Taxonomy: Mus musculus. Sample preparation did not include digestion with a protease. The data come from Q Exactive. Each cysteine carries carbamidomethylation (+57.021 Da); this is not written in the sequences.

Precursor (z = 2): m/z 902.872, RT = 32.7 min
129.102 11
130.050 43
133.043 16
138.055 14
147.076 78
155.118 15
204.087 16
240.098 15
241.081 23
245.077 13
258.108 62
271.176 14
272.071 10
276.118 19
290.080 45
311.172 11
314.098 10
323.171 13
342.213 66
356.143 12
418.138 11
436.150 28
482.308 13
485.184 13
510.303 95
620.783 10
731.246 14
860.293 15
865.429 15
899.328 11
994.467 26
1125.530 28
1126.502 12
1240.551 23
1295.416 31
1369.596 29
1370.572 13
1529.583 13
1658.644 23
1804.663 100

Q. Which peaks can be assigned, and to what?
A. 147.08 is y1; 276.12 is y2; 436.15 is y3; 1295.42 is y10; 271.18 is b3; 342.21 is b4; 510.30 is b6; 865.43 is b9; 994.47 is b10; 1125.53 is b11; 1240.55 is b12; 620.78 is b12 2+; 1369.60 is b13; 1658.64 is b15; 130.05 is y1-NH3; 258.11 is y2-H2O; 418.14 is y3-H2O; 482.31 is a6; 245.08 is internal DE; 272.07 is internal EC-H2O; 290.08 is internal EC; 311.17 is internal AAAP; 356.14 is internal PEE; 485.18 is internal PEEE; 133.04 is imm. C(cam)

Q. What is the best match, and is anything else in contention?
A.
1) KAAAPAPEEEMDECEQ 0.99

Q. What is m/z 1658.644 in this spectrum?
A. At m/z 1658.644 the ion is b15, which denotes the first 15 residues (KAAAPAPEEEMDECE), charge 1+.

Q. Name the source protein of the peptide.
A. Elongation factor 1-gamma (Eef1g, Q9D8N0), residues 253 to 268.

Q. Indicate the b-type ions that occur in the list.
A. b3, b4, b6, b9, b10, b11, b12, b13 and b15.

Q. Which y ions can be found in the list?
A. y1, y2, y3 and y10.